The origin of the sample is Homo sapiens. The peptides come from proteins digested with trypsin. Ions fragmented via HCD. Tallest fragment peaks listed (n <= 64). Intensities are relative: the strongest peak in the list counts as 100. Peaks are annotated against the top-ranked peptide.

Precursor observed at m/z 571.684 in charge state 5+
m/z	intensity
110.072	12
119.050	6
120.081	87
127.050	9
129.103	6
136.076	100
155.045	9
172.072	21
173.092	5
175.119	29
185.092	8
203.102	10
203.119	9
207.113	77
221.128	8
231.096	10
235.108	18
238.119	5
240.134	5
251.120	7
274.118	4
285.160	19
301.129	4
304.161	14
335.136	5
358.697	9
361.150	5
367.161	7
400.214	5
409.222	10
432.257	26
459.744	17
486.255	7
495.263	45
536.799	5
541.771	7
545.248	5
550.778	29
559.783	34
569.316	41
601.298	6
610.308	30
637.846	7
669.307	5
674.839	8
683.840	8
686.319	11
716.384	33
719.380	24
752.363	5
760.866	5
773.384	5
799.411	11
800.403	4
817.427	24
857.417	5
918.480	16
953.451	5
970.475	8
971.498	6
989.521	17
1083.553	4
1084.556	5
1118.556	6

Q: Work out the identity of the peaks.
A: 110.072 imm H, 120.081 imm F, 136.076 imm Y, 172.072 GN internal, 173.092 AT internal, 175.119 y1, 185.092 TT-H2O internal, 203.102 TT internal, 207.113 a2, 231.096 TE internal, 235.108 b2, 274.118 b3-H2O, 285.160 y4++, 301.129 HY internal, 304.161 y2, 335.136 YGN internal, 358.697 y5++, 400.214 y6-H2O++, 409.222 y6++, 432.257 y3, 459.744 y7++, 486.255 y8-H2O++, 495.263 y8++, 550.778 y9-H2O++, 559.783 y9++, 569.316 y4, 601.298 y10-H2O++, 610.308 y10++, 674.839 y11-H2O++, 683.840 y11++, 716.384 y5, 760.866 y13-NH3++, 800.403 y6-NH3, 817.427 y6, 918.480 y7, 971.498 y8-H2O, 989.521 y8, 1118.556 y9

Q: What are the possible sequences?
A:
- AYGNLGNTHYLLGNFTEATTFHKER 99%